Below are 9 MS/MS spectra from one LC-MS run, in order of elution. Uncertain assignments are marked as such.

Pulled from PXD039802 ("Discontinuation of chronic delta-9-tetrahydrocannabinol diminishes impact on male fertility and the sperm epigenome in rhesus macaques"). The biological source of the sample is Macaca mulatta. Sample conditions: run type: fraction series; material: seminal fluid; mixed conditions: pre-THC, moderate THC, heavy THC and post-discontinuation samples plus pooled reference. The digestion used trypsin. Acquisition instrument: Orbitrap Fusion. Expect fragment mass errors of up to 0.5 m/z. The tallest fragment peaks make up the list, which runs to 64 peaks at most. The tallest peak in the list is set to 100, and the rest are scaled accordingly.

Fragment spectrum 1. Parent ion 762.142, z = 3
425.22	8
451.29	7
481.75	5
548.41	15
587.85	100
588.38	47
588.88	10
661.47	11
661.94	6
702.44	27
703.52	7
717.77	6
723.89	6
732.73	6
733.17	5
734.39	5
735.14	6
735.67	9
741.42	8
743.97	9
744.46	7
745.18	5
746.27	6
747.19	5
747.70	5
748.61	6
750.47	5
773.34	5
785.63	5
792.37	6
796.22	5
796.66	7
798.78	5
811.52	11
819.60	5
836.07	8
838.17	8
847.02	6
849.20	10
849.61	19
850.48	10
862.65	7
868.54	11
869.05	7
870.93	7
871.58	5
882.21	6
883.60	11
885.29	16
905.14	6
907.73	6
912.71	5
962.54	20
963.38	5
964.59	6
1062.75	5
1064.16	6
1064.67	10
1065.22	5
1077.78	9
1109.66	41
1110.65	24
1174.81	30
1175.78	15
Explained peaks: 425.22 (b5++); 451.29 (y1+); 548.41 (y2+); 587.85 (b8++); 661.47 (y6++); 735.67 (b4+); 849.61 (b5+); 850.48 (b5+ M+1); 868.54 (b10++); 962.54 (b6+); 963.38 (b6+ M+1); 1109.66 (y4+); 1110.65 (y4+ M+1); 1174.81 (b8+); 1175.78 (b8+ M+1)
Top hit: [TMTpro]-LEMGNLVLK[TMTpro]EPK[TMTpro] with an M+1 precursor
Probability correct: 0.75
Other candidates: [TMTpro]-QRLM[Oxidation]RGLEK[TMTpro]PK[TMTpro] (0.05)
Different peptides fit this precursor.

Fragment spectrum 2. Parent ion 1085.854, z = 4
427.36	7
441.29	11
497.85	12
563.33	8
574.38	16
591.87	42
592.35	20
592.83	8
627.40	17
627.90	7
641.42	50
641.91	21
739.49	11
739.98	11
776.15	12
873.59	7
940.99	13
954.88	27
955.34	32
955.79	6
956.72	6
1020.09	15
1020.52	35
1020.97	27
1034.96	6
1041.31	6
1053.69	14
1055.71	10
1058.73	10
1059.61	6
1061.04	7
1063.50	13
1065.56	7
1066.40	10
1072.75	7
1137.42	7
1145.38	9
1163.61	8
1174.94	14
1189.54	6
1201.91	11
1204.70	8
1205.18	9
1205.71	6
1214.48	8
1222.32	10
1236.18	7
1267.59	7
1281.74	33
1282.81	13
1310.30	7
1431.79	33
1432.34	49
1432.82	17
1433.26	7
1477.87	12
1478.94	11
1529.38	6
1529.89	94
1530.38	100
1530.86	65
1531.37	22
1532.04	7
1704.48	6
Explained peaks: 441.29 (b6++); 497.85 (b7++); 563.33 (b8++); 574.38 (b3+); 591.87 (b9++); 641.42 (b10++); 739.49 (b12++); 873.59 (y18+++); 955.34 (y20+++); 1020.52 (y22+++); 1063.50 (y6+); 1204.70 (y16++); 1214.48 (b21++); 1281.74 (b10+); 1282.81 (b10+ M+1); 1431.79 (y20++); 1477.87 (b12+); 1478.94 (b12+ M+1); 1529.89 (y22++)
Top hit: [TMTpro]-AVVHGILMGVPVPFPIPEPDGC[Carbamidomethyl]K[TMTpro]SGINC[Carbamidomethyl]PIQK[TMTpro] with an M+1 precursor
Probability correct: 0.65

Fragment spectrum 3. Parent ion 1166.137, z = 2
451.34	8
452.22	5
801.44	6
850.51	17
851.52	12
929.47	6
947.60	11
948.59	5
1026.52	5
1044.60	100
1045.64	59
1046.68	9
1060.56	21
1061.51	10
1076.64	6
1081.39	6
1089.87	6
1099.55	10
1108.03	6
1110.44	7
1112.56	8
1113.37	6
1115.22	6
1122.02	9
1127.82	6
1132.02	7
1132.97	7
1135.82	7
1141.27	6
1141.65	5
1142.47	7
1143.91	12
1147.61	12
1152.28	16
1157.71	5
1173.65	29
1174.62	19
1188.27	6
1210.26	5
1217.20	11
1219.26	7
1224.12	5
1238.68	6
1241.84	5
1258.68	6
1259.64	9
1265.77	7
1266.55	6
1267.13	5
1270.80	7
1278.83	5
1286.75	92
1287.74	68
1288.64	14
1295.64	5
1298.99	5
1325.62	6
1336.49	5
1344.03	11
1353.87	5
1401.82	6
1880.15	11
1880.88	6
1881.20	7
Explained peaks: 451.34 (y1+); 801.44 (b3+); 850.51 (y4+); 851.52 (y4+ M+1); 929.47 (b4+); 947.60 (y5+); 948.59 (y5+ M+1); 1026.52 (y6-H2O+); 1044.60 (y6+); 1045.64 (y6+ M+1); 1060.56 (b5+); 1061.51 (b5+ M+1); 1157.71 (y7+); 1173.65 (b6+); 1174.62 (b6+ M+1); 1258.68 (a7+); 1270.80 (y8+); 1286.75 (b7+); 1287.74 (b7+ M+1); 1401.82 (y9+); 1880.15 (b12+)
Top hit: [TMTpro]-FWYQMILPPHFDK[TMTpro] with an M+1 precursor
Probability correct: 0.99
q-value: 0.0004

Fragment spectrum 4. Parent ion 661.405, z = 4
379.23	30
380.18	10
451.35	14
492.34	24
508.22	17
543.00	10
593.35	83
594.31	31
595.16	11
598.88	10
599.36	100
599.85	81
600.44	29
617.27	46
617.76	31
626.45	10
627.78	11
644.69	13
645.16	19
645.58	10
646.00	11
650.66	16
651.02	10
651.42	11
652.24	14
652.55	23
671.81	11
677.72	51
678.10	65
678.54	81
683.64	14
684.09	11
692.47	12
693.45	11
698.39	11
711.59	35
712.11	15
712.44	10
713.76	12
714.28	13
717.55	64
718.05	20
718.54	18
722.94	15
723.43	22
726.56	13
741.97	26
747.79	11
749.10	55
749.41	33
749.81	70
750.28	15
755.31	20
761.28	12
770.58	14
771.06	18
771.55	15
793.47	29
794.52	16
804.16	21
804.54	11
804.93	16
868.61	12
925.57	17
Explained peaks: 379.23 (y3+); 380.18 (y3+ M+1); 492.34 (y4+); 593.35 (y5+); 594.31 (y5+ M+1); 599.36 (b5++); 692.47 (y6+); 722.94 (y14++); 741.97 (b8++); 770.58 (b9++); 793.47 (y7+); 794.52 (y7+ M+1); 868.61 (b11++)
Top hit: [TMTpro]-LFSLK[TMTpro]PTSGPVLTVTLFGR with an M+1 precursor
Probability correct: 0.99
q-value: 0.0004

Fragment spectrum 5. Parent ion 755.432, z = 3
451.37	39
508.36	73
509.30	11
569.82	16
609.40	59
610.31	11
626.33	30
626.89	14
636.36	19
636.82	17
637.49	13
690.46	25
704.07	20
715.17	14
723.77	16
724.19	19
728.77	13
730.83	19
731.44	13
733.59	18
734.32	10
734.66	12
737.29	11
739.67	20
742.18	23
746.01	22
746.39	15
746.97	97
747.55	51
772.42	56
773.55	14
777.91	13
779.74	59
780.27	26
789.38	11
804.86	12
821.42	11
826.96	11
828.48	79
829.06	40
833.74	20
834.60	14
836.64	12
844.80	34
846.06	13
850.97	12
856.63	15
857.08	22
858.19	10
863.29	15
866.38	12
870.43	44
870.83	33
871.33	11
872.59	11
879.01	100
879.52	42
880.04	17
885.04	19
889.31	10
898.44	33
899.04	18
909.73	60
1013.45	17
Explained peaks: 451.37 (y1+); 508.36 (y2+); 509.30 (y2+ M+1); 569.82 (b8++); 609.40 (y3+); 610.31 (y3+ M+1); 626.33 (b9++); 690.46 (b10++ or a4+); 746.97 (b11++); 772.42 (y4+); 773.55 (y4+ M+1); 828.48 (b12++); 879.01 (b13++); 1013.45 (y6+)
Top hit: [TMTpro]-VNISGSFELQLYTGK[TMTpro]
Probability correct: 0.90
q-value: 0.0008; Peptide ends: one end was not made by the enzyme

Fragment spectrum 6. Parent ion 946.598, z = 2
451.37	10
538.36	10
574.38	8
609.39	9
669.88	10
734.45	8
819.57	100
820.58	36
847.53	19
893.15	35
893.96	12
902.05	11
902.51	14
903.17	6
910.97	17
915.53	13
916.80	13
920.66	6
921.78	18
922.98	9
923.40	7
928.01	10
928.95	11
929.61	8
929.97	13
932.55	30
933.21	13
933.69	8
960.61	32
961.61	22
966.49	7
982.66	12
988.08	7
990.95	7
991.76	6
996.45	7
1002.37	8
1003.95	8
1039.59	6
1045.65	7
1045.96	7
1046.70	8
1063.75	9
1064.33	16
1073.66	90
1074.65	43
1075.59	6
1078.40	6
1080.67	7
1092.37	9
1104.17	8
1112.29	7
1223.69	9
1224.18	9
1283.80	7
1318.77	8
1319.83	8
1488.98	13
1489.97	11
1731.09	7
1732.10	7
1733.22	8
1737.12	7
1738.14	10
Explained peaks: 451.37 (y1+); 538.36 (y2+); 574.38 (b3+); 609.39 (y3+); 734.45 (b4+); 819.57 (y5+); 820.58 (y5+ M+1); 847.53 (b5+); 915.53 (y6-NH3+); 932.55 (y6+); 960.61 (b6+); 961.61 (b6+ M+1); 1073.66 (b7+); 1074.65 (b7+ M+1); 1283.80 (b9+); 1318.77 (y9+); 1319.83 (y9+ M+1); 1488.98 (y11+); 1489.97 (y11+ M+1)
Top hit: [TMTpro]-VGLC[Carbamidomethyl]LLLPLASK[TMTpro]
Probability correct: 0.99
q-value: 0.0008; Peptide ends: one end was not made by the enzyme

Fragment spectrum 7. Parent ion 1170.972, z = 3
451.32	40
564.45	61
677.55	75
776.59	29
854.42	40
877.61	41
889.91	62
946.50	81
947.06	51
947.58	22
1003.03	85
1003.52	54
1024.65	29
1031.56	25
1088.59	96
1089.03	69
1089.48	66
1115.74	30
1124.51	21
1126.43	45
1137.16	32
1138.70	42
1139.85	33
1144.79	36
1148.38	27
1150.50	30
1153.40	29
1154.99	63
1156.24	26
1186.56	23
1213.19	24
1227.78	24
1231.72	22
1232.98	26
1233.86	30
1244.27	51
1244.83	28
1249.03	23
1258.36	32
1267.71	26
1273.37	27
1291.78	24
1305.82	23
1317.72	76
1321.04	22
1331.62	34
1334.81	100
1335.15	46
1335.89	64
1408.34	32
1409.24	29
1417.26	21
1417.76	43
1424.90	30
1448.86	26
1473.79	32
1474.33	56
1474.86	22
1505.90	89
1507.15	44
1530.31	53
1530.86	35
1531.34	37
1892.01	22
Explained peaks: 451.32 (y1+); 564.45 (y2+); 677.55 (y3+); 776.59 (y4+); 854.42 (b12++); 877.61 (y5+); 889.91 (b13++); 946.50 (b14++); 1003.03 (b15++); 1024.65 (y6+); 1031.56 (b16++); 1088.59 (b17++); 1124.51 (y18++); 1137.16 (b18++); 1138.70 (y7+); 1139.85 (y7+ M+1); 1186.56 (b19++); 1334.81 (y9+); 1408.34 (y23++); 1417.26 (b23++); 1448.86 (y10+); 1473.79 (b24++); 1505.90 (y11+); 1530.31 (b25++); 1892.01 (b14+)
Top hit: [TMTpro]-ENFLHMSVQSDDALLGNPVNFTVILK[TMTpro] with an M+1 precursor
Probability correct: 0.90

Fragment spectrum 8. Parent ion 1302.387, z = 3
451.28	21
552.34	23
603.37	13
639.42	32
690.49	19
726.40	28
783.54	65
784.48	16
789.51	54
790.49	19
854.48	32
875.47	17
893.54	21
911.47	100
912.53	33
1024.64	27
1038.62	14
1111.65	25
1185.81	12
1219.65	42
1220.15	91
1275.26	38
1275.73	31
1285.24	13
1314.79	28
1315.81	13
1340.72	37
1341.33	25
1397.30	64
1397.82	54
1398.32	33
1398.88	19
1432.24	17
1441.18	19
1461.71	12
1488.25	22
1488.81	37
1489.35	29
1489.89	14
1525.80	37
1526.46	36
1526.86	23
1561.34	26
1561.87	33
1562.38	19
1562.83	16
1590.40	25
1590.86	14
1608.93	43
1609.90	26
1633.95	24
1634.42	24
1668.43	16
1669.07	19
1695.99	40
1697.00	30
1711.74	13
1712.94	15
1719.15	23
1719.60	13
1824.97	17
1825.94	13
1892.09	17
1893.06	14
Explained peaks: 451.28 (y1+); 552.34 (y2+); 639.42 (y3+); 690.49 (a5+); 726.40 (y4+); 783.54 (y5+); 784.48 (y5+ M+1); 789.51 (b6+); 790.49 (b6+ M+1); 854.48 (y6+); 893.54 (y7-H2O+); 911.47 (y7+); 912.53 (y7+ M+1); 1024.64 (y8+); 1111.65 (y9+); 1275.26 (b23++); 1314.79 (b11+); 1315.81 (b11+ M+1); 1340.72 (b24++); 1397.30 (b25++); 1441.18 (b26++); 1461.71 (b12+); 1488.25 (b27-H2O++); 1525.80 (b28++); 1561.34 (b29++); 1590.86 (b13-H2O+); 1608.93 (b13+); 1695.99 (b14+); 1697.00 (b14+ M+1); 1892.09 (b16+); 1893.06 (b16+ M+1)
Top hit: [TMTpro]-ALASAAPSQNVFFSPVSISVSLAMLSLGAGSSTK[TMTpro] with an M+1 precursor
Probability correct: 0.90
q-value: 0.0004

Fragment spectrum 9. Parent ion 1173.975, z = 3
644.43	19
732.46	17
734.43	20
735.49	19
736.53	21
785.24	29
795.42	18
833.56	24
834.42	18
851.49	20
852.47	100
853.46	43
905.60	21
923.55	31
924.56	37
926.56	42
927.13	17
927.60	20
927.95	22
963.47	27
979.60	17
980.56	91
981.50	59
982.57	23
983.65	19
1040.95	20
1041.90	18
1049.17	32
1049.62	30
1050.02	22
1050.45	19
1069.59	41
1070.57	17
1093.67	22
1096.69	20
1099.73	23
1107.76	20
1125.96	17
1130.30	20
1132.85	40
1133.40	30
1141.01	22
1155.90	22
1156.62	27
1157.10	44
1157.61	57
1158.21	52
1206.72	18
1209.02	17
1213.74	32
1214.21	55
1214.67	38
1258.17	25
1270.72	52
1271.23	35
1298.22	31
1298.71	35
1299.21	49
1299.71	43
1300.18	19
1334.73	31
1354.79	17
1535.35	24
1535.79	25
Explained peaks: 795.42 (y4+); 851.49 (b5+); 852.47 (y5+); 853.46 (y5+ M+1); 905.60 (y6-H2O+ or b6-NH3+); 923.55 (y6+); 963.47 (y7-NH3+); 980.56 (y7+); 981.50 (y7+ M+1); 1069.59 (b7+); 1070.57 (b7+ M+1); 1093.67 (y8+); 1156.62 (b8+); 1157.61 (b19++); 1206.72 (y9+); 1214.21 (b20++); 1270.72 (b21++); 1299.21 (b22++); 1334.73 (b23++); 1535.35 (b27++); 1535.79 (y12+)
Top hit: [TMTpro]-AETNMAFSPFSIASLLTQ[Deamidated]VLLGAGENTK[TMTpro]
Probability correct: 0.70
Other candidates: [TMTpro]-AETNMAFSPFSIASLLTQVLLGAGENTK[TMTpro] with an M+1 precursor (0.10)